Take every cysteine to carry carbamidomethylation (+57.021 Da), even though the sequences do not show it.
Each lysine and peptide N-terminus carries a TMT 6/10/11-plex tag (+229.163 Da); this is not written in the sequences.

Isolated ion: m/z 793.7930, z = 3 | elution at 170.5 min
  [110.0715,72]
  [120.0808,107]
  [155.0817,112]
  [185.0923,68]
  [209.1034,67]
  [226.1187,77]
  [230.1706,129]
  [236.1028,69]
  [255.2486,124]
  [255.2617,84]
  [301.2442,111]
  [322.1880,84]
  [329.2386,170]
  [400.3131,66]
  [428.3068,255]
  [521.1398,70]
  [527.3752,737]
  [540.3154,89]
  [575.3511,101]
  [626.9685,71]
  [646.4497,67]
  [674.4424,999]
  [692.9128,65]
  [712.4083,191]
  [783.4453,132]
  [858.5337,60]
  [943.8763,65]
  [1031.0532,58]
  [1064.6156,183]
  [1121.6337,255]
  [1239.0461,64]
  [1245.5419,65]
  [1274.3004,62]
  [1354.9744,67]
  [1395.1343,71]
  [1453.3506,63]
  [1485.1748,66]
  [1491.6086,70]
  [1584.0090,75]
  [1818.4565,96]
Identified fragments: 575.3511 = y5; 712.4083 = y6 +H; 783.4453 = y7 +A; 1064.6156 = y10 +PAL; 1121.6337 = y11 +G; 329.2386 = b1 +V; 428.3068 = b2 +V; 527.3752 = b3 +V; 674.4424 = b4 +F; 858.5337 = b6 +PS; 301.2442 = a1; 400.3131 = a2; 646.4497 = a4; 155.0817 = internal-GP; 185.0923 = internal-PS; 209.1034 = internal-AH; 226.1187 = internal-GPA; 322.1880 = internal-LAH; 110.0715 = imm(H); 120.0808 = imm(F); 230.1706 = whole tag
Sequences that fit:
  VVVFPSSAELGPALAHLVTSR: 99%
Mods: only the fixed ones; Theoretical neutral mass: 2378.3525 Da; Bonds covered: 10 of 20; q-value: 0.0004; Organism: Cyprinodon variegatus; Measured neutral mass: 2378.357 Da; Order not fixed by the main ion series: P5-S6, S7-L10, P12-L14, L17-R21

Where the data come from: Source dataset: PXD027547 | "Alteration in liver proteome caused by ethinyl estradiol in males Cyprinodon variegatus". The sample originates from Cyprinodon variegatus. The study asks how the synthetic estrogen ethinyl estradiol changes the liver proteome of adult male sheepshead minnow. Fish were exposed to 100 ng/L ethinyl estradiol or a DMSO solvent control for 7 days. Five pools per treatment, each of three fish, were labelled in one TMT10-plex set and split into 8 fractions. Recorded for this sample: run type: fraction series; material: liver; sex: male; TMT mix: 5 ethinyl estradiol 100 ng/L pools and 5 solvent control (DMSO) pools; time: 7 days exposure. Protein digestion was performed with trypsin. Instrument | LTQ Orbitrap Elite.